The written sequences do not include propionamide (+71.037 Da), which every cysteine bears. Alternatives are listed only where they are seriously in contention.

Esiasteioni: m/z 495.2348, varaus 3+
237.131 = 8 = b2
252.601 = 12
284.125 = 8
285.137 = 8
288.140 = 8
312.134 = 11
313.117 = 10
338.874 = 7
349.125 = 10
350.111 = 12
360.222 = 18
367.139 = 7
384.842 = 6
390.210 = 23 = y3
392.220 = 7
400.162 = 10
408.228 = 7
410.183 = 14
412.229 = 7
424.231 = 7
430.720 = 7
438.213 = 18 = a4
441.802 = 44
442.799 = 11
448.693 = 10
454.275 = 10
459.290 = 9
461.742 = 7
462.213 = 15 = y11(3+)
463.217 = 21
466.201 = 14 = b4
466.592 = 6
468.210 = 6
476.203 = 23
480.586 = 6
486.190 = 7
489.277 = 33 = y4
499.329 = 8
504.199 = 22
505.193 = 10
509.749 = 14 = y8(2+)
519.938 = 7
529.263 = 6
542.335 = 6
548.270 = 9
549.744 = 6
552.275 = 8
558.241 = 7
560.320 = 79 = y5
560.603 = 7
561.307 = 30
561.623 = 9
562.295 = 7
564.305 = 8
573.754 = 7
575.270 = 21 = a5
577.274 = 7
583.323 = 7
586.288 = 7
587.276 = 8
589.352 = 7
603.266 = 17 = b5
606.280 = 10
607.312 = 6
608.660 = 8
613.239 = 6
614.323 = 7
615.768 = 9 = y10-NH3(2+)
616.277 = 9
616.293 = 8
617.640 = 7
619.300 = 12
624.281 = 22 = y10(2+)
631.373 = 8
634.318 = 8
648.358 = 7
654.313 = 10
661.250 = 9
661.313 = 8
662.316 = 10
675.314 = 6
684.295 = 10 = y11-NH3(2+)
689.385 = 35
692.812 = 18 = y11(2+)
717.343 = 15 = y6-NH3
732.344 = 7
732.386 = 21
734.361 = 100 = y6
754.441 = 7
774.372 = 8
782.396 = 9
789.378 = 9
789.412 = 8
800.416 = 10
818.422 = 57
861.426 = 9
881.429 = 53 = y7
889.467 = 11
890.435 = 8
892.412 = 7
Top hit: VHDNHFCAVNTR
Confidence: very strong, 99%
Monoisotopic mass: 1482.6786 Da; Precursor mass error: +2.7 ppm; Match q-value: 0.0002; Protein match: Coronin-2B (CORO2B, Q9UQ03); Protein positions: 40-51; Species: Homo sapiens; Order not shown by the fragments: D3-N4, N10-R12

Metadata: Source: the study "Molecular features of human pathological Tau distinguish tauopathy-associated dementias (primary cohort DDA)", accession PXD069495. Sample source (organism): Homo sapiens. Sample conditions: material: cerebral cortex; clinical group: Alzheimer disease; extract: sarkosyl-insoluble fraction. The proteins had been digested by trypsin. The mass spectrometer was timsTOF Pro.